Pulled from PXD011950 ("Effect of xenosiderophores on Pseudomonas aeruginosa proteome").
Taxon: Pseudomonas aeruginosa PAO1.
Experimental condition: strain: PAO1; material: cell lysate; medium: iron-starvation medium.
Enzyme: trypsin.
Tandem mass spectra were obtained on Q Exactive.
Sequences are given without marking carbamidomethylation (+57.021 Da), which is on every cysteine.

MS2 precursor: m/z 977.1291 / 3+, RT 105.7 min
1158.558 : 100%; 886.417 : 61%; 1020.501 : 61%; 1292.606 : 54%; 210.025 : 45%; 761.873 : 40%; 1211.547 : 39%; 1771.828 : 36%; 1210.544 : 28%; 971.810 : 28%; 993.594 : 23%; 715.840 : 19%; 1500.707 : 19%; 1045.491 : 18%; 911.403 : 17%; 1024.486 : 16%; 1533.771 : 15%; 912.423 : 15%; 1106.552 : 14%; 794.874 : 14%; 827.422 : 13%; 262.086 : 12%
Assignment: GDSQRDICLIPSSAHGTNPATASMVGMR, 0.60; or something unlisted, 0.40
Observed mass: 2928.365 Da
What each peak is:
- 1020.501: y10
- 1292.606: y13
- 1771.828: y18
- 886.417: y18 2+
- 1158.558: b10
- 1500.707: b14